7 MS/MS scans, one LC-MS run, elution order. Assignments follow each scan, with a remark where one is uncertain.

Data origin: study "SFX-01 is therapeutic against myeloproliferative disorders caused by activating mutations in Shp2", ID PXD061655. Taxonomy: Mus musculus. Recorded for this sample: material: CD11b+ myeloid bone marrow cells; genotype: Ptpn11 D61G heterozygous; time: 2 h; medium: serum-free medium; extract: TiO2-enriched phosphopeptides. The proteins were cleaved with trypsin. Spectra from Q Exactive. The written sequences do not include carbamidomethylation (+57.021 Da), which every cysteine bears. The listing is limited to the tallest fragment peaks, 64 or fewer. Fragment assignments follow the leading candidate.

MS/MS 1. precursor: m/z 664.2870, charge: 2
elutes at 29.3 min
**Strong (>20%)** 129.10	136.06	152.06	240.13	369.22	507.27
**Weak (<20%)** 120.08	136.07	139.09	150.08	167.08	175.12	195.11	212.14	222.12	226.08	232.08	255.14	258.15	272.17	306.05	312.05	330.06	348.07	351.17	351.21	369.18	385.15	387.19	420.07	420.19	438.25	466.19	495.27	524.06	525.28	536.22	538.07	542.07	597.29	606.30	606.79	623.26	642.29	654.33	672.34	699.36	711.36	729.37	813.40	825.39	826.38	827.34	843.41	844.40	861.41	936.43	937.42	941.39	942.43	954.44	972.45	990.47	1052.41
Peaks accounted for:
| m/z | ion |
|---|---|
| 175.12 | y1 +R |
| 272.17 | y2 +P |
| 369.22 | y3 +P |
| 536.22 | y4 +S(ph) |
| 623.26 | y5 +S |
| 827.34 | y7 +GF |
| 941.39 | y8 +N |
| 258.15 | b2 +EK |
| 387.19 | b3 +E |
| 255.14 | y2-NH3 |
| 438.25 | y4-H3PO4 |
| 525.28 | y5-H3PO4 |
| 672.34 | y6-H3PO4 |
| 729.37 | y7-H3PO4 |
| 843.41 | y8-H3PO4 |
| 972.45 | y9-H3PO4 |
| 1052.41 | y9-H2O |
| 240.13 | b2-H2O |
| 369.18 | b3-H2O |
| 120.08 | F immonium |
Top hit: EKENGFSS(ph)PPR
Probability correct: 0.99

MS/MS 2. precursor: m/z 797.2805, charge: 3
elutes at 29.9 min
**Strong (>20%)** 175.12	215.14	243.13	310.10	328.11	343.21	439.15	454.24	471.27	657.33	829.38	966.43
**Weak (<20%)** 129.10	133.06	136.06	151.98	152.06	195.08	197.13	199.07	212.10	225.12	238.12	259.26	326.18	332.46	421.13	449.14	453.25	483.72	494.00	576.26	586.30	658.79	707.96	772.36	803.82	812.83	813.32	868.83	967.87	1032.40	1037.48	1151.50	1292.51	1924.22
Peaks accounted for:
| m/z | ion |
|---|---|
| 175.12 | y1 +R |
| 343.21 | y3 +PA |
| 471.27 | y4 +Q |
| 586.30 | y5 +D |
| 657.33 | y6 +A |
| 772.36 | y7 +D |
| 829.38 | y8 +G |
| 966.43 | y9 +H |
| 483.72 | y9^2 |
| 1037.48 | y10 +A |
| 576.26 | y11^2 +N |
| 243.13 | b2 +IE |
| 453.25 | y4-H2O |
| 454.24 | y4-NH3 |
| 812.83 | y15-H3PO4^2 |
| 225.12 | b2-H2O |
| 326.18 | b3-H3PO4 |
| 215.14 | a2 |
| 813.32 | y15-H3PO4^2+i |
Top hit: IET(ph)DEES(ph)CDNAHGDADQPAR
Probability correct: 0.99

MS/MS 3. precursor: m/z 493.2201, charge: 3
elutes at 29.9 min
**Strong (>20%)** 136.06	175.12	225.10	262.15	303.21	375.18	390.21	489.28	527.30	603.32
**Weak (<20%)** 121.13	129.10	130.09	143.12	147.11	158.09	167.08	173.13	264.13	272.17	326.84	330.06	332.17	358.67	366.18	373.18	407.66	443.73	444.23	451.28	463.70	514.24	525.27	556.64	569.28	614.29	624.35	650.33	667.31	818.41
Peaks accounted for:
| m/z | ion |
|---|---|
| 175.12 | y1 +R |
| 262.15 | y2 +S |
| 390.21 | y3 +Q |
| 489.28 | y4 +V |
| 603.32 | y5 +N |
| 225.10 | b2 +SH |
| 158.09 | y1-NH3 |
| 373.18 | y3-NH3 |
Top hit: SHTGDLS(ph)PNVQSR
Probability correct: 0.95

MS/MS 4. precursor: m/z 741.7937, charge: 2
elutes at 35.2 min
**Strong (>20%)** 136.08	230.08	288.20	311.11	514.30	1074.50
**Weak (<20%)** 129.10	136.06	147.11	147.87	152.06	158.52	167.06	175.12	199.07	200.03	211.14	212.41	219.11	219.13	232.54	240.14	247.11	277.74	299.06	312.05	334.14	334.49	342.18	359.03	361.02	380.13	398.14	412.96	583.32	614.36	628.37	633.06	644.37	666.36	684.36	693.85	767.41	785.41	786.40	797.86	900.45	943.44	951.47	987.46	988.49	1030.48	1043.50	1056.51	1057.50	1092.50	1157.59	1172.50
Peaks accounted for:
| m/z | ion |
|---|---|
| 175.12 | y1 +R |
| 288.20 | y2 +L |
| 514.30 | y4 +PE |
| 1172.50 | y10 |
| 311.11 | b2 +YM(ox) |
| 398.14 | b3 +S |
| 583.32 | y5-H3PO4 |
| 684.36 | y6-H3PO4 |
| 785.41 | y7-H3PO4 |
| 900.45 | y8-H3PO4 |
| 1074.50 | y10-H3PO4 |
| 247.11 | b2-CH4SO |
| 334.14 | b3-CH4SO |
| 380.13 | b3-H2O |
| 136.08 | Y immonium |
Top hit: YM(ox)SSDTTS(ph)PELR
Probability correct: 0.95

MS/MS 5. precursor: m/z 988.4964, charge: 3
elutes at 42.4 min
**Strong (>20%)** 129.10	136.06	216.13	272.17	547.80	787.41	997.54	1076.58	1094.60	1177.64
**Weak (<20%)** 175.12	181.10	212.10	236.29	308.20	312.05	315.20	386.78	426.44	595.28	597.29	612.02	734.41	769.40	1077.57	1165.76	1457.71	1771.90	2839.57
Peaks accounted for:
| m/z | ion |
|---|---|
| 175.12 | y1 +R |
| 272.17 | y2 +P |
| 787.41 | y7 |
| 997.54 | y9 +PL |
| 1094.60 | y10 +P |
| 547.80 | y10^2 |
| 315.20 | b3 +VSK |
| 1076.58 | b10 |
| 1177.64 | b11 +T |
| 769.40 | y7-H2O |
| 1077.57 | y10-NH3 |
| 1771.90 | b17-H3PO4 |
| 216.13 | int(SK) |
| 308.20 | int(PPL) |
Top hit: VSKPSQLQAHTPASQQT(ph)PPLPPYASPR
Probability correct: 0.50
Close rivals: VSKPSQLQAHTPAS(ph)QQTPPLPPYASPR, 0.35

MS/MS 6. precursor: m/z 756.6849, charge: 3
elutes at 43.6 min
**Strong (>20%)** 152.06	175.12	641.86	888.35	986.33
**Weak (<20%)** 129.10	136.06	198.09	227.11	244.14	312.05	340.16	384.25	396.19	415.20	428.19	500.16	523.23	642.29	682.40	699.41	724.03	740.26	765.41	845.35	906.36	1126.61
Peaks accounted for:
| m/z | ion |
|---|---|
| 175.12 | y1 +R |
| 641.86 | y13^2 |
| 244.14 | b2 +SR |
| 740.26 | b6 |
| 986.33 | b8 +MD |
| 682.40 | y6-NH3 |
| 227.11 | b2-NH3 |
| 428.19 | b4-H3PO4 |
| 642.29 | b6-H3PO4 |
| 888.35 | b8-H3PO4 |
| 724.03 | precursor-H3PO4^3 |
Top hit: SRS(ph)DVDMDPGSATAVLGPTRR
Probability correct: 0.80
Close rivals: S(ph)RSDVDMDPGSATAVLGPTRR, 0.10

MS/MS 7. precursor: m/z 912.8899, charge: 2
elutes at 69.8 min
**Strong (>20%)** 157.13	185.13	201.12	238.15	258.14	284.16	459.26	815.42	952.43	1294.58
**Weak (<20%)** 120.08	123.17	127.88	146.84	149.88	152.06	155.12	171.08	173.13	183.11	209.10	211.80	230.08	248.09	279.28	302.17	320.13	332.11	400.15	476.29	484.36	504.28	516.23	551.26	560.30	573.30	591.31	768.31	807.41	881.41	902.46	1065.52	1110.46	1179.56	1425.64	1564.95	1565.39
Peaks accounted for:
| m/z | ion |
|---|---|
| 400.15 | y3 +TS(ph)I |
| 185.13 | b2 +AI |
| 516.23 | b5 +SDE |
| 881.41 | b8 +LDH |
| 952.43 | b9 +A |
| 1065.52 | b10 +L |
| 1179.56 | b11 +N |
| 1294.58 | b12 +D |
| 1425.64 | b13 +M |
| 201.12 | y2-H3PO4 |
| 302.17 | y3-H3PO4 |
| 768.31 | y13-H2O^2 |
| 157.13 | a2 |
| 332.11 | int(SDE) |
Top hit: AISDELDHALNDMTS(ph)I
Probability correct: 0.90
Close rivals: AISDELDHALNDMT(ph)SI, 0.05